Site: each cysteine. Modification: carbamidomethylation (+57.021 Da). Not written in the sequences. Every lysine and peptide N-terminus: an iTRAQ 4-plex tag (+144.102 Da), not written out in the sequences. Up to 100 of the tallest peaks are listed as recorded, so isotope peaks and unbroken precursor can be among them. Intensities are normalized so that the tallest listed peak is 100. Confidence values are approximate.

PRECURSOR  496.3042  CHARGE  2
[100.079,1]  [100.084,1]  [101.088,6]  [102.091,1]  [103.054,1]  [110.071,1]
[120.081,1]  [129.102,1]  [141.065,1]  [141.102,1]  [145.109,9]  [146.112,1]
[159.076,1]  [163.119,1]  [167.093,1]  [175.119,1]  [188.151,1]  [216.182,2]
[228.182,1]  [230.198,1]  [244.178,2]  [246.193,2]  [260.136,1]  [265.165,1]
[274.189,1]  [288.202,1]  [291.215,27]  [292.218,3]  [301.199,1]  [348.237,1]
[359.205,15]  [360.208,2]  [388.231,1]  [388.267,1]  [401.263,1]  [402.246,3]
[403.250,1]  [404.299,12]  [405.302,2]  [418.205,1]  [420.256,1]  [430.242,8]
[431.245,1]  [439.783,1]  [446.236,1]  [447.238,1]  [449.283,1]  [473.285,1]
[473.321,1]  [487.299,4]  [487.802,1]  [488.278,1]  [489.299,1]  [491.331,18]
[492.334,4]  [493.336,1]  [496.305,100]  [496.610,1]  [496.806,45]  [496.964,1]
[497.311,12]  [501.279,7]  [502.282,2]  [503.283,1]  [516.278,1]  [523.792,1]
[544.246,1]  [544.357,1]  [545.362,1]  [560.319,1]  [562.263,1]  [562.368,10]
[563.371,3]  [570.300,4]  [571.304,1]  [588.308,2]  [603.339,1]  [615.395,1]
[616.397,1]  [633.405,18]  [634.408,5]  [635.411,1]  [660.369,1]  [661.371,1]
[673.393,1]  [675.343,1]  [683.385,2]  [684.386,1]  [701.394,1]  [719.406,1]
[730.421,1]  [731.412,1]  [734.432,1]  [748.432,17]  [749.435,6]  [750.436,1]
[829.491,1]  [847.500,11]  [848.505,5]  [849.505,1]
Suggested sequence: VDAASLK, confident
Elemental formula: C38[13C]6H78N10[15N]2O13 | Calculated monoisotopic mass: 990.5953 Da | Species: Homo sapiens
Fragment annotation: [(141.065, "internal AS-H2O"), (145.109, "tag ion"), (146.112, "tag ion 13C"), (159.076, "internal AS"), (216.182, "a1"), (244.178, "b1"), (274.189, "y1-NH3"), (291.215, "y1"), (292.218, "y1 13C"), (359.205, "b2"), (360.208, "b2 13C"), (402.246, "a3"), (403.250, "a3 13C"), (404.299, "y2"), (405.302, "y2 13C"), (430.242, "b3"), (431.245, "b3 13C"), (473.285, "a4"), (473.321, "y3-H2O"), (487.299, "precursor-H2O^2"), (487.802, "precursor-H2O^2 13C"), (491.331, "y3"), (492.334, "y3 13C"), (493.336, "y3 13C2"), (496.305, "precursor^2"), (496.806, "precursor^2 13C"), (497.311, "precursor^2 13C2"), (501.279, "b4"), (502.282, "b4 13C"), (503.283, "b4 13C2"), (544.357, "y4-H2O"), (545.362, "y4-H2O 13C"), (560.319, "a5"), (562.368, "y4"), (563.371, "y4 13C"), (570.300, "b5-H2O"), (571.304, "b5-H2O 13C"), (588.308, "b5"), (615.395, "y5-H2O"), (616.397, "y5-H2O 13C"), (633.405, "y5"), (634.408, "y5 13C"), (635.411, "y5 13C2"), (683.385, "b6-H2O"), (684.386, "b6-H2O 13C"), (701.394, "b6"), (730.421, "y6-H2O"), (731.412, "y6-NH3"), (748.432, "y6"), (749.435, "y6 13C"), (750.436, "y6 13C2")]

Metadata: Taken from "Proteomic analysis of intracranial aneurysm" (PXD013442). The sample was prepared from Homo sapiens. Sample details: material: brain vessel tissue; groups in itraq mix: control and three intracranial aneurysm subgroups (pooled). The protease used was trypsin. Mass spectrometer: LTQ Orbitrap. Fragmentation method: HCD.